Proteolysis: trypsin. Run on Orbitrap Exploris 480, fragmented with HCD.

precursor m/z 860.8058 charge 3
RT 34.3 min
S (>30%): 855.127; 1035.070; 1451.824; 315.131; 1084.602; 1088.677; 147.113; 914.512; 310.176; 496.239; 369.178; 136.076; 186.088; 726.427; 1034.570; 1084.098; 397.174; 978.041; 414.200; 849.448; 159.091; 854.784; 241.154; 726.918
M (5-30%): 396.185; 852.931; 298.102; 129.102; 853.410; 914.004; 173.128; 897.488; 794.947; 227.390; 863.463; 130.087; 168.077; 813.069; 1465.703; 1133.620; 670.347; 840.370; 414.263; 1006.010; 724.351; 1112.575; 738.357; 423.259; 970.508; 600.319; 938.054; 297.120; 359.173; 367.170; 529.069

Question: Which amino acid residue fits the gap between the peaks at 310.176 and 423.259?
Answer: Gap of 113.083 observed, consistent with residue mass 113.084 for leucine or isoleucine (L/I).

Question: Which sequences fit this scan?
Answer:
1. QGEVVLQTHHPEHPLLQTLLYK - near certain

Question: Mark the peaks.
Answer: 129.102 [y1-H2O]; 130.087 [y1-NH3]; 136.076 [Y immonium]; 147.113 [y1]; 168.077 [b2-H2O]; 186.088 [b2]; 297.120 [b3-H2O]; 298.102 [b3-NH3]; 310.176 [y2]; 315.131 [b3]; 367.170 [int QTH]; 396.185 [b4-H2O]; 397.174 [b4-NH3]; 414.200 [b4]; 423.259 [y3]; 496.239 [b5-NH3]; 726.427 [y12²⁺]; 738.357 [b13-NH3²⁺]; 794.947 [y13²⁺]; 854.784 [precursor-H2O³⁺]; 855.127 [precursor-NH3³⁺]; 863.463 [y14²⁺]; 914.004 [y15²⁺]; 914.512 [y15²⁺ 13C]; 978.041 [y16²⁺]; 1034.570 [y17²⁺]; 1035.070 [y17²⁺ 13C]; 1084.098 [y18²⁺]; 1084.602 [y18²⁺ 13C]; 1088.677 [y9]; 1133.620 [y19²⁺]; 1451.824 [y12]